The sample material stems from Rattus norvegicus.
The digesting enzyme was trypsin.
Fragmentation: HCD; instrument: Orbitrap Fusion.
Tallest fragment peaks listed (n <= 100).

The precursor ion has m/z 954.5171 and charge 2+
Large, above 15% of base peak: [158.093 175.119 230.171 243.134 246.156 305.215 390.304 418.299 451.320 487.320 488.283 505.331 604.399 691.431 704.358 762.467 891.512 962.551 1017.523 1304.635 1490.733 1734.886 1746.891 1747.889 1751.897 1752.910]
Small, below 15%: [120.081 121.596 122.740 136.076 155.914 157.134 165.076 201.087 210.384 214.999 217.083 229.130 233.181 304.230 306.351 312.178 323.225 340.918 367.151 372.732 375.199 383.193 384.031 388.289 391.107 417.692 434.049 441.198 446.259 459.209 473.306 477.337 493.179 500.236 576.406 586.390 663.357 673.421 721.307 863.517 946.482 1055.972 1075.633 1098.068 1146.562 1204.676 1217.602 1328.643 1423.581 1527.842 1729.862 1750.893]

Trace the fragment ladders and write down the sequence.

Precursor at m/z 954.5171 and 2+, hence neutral mass 1907.020 Da.

Series: y; read from: C-terminus; start: water plus a proton (19.018):
y1 175.119: +156.101 = R
y2 246.156: +71.037 = A
y3 375.199: +129.043 = E
y4 488.283: +113.084 = L/I
y6 704.358: +216.075 = maybe D + T, or E + S; order not shown
y8 946.482: +242.124 = maybe E + L/I; order not shown
y9 1017.523: +71.041 = A
y10 1146.562: +129.039 = E
y11 1217.602: +71.040 = A
y12 1304.635: +87.033 = S
y 1490.733: +186.098 = maybe W, or S + V; order not shown
From the end of the y ladder to the whole peptide (MH+): 417.29 = L/I with the terminal +304.21

b ladder (N-terminus first), start = proton (1.007):
b1 418.299: +417.292 = L/I with the terminal +304.21
b2 505.331: +87.032 = S
b3 604.399: +99.068 = V
b4 691.431: +87.032 = S
b5 762.467: +71.036 = A
b6 891.512: +129.045 = E
b7 962.551: +71.039 = A
b8 1075.633: +113.082 = L/I
b9 1204.676: +129.043 = E

Together the steps give (+304.21)-LSVSAEALE<216.075>LEAR, with each open stretch written as its mass. Read L as L or I.

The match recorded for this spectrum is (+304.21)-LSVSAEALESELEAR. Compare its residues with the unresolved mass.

216.075: SE, 216.075 by calculation
Total: 1907.017 Da calculated, 1907.020 Da from the precursor.

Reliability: 99%
Fragment annotation: 175.119 y1, 246.156 y2, 375.199 y3, 488.283 y4, 704.358 y6, 946.482 y8, 1017.523 y9, 1146.562 y10, 1217.602 y11, 1304.635 y12, 1490.733 y14, 418.299 b1, 505.331 b2, 604.399 b3, 691.431 b4, 762.467 b5, 891.512 b6, 962.551 b7, 1075.633 b8, 1204.676 b9, 158.093 y1-NH3, 229.130 y2-NH3, 487.320 b2-H2O, 586.390 b3-H2O, 673.421 b4-H2O, 390.304 a1, 477.337 a2, 576.406 a3, 863.517 a6, 201.087 internal AE, 217.083 internal ES, 243.134 internal LE, 459.209 internal LESE, 305.215 whole tag